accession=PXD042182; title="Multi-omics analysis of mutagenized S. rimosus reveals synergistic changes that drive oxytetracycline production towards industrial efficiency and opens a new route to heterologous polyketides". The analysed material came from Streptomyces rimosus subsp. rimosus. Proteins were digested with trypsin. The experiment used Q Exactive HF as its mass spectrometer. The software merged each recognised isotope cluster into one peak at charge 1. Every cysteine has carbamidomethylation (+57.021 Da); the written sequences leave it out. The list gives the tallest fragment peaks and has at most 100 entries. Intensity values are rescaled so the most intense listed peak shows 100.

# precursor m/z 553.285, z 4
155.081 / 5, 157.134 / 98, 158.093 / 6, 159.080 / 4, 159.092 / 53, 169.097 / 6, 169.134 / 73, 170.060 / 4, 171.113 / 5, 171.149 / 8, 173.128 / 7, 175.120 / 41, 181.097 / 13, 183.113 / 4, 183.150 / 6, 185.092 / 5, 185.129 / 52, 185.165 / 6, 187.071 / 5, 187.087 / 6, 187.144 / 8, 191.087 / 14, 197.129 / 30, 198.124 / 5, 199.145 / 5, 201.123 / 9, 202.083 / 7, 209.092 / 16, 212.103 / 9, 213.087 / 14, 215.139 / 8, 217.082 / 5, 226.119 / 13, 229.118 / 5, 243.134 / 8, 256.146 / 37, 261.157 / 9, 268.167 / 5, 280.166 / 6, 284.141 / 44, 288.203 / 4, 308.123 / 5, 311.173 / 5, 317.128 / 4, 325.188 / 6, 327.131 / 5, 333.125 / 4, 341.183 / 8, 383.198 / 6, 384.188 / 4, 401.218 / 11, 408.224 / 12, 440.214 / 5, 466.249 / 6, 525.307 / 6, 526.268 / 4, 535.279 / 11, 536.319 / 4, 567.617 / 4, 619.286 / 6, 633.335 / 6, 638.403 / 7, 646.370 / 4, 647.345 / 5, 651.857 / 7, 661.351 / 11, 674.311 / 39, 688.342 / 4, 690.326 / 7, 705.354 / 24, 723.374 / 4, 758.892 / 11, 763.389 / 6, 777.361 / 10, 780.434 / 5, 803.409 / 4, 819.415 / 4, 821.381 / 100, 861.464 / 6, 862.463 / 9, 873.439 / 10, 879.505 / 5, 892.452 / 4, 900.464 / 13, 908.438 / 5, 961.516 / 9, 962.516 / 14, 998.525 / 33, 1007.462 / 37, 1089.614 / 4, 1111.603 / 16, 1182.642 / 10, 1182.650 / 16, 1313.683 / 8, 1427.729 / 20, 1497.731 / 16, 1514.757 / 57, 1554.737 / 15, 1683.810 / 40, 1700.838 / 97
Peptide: ALEPVWSNMALHRPAEFNK - 0.99
PTMs: none
Theoretical neutral mass: 2209.1102 Da
Explained intensity: 39%
Backbone bonds with an ion: 13 of 18
Precursor neutral mass: 2209.111 Da
Peak labels: 157.134: a2 | 159.092: Imm-W | 185.129: b2 | 261.157: y2 | 317.128: internal NMA | 333.125: internal SNM | 408.224: y3 | 567.617: y14^3 | 705.354: y6 | 861.464: y7 | 900.464: y15^2 | 998.525: y8 | 1111.603: y9 | 1182.642: y10 | 1313.683: y11 | 1427.729: y12 | 1497.731: y13-NH3 | 1514.757: y13 | 1683.810: y14-NH3 | 1700.838: y14